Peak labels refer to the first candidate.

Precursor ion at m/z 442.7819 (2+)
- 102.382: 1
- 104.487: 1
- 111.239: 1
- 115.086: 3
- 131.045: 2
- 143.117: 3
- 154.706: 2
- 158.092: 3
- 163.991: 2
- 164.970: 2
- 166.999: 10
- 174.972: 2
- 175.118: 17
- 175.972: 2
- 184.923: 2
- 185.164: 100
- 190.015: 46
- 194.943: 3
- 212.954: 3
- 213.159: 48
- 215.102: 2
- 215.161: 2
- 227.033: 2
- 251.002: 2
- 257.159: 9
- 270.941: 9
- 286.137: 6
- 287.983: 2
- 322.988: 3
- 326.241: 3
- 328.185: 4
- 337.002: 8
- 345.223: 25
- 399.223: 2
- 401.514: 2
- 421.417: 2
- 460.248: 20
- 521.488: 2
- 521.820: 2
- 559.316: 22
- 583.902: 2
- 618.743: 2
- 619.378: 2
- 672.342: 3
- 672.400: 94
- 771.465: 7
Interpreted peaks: 185.164 a2, 672.400 y6, 213.159 b2, 345.223 y3, 559.316 y5, 460.248 y4, 175.118 y1, 257.159 y2-NH3, 771.465 y7, 286.137 int(VDA), 328.185 int(LVD), 326.241 b3, 158.092 y1-NH3, 215.102 int(VD), 399.223 int(LVDA)
Putative peptide: IVLVDAVR, probability 0.99
Formula: C40H73N11O11
Mass error: +0.2 ppm
Intensity explained: 74%
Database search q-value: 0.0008
From protein: acetyl-CoA C-acyltransferase (Bm1745, A0A0H5SPD2)
Protein's organism: Brugia malayi
Precursor neutral mass: 883.549 Da
Termini: one end was not made by the enzyme
Order taken from the database: A6-V7

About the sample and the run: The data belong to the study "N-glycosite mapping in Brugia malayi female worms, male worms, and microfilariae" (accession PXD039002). The sample was obtained from Brugia malayi. Experimental condition: material: whole worms; time: adult female; treatment: PNGase F deglycosylation in 18O water; extract: total tryptic peptides (no enrichment). Proteins were digested with trypsin. Tandem mass spectra were obtained on Q Exactive by means of HCD fragmentation.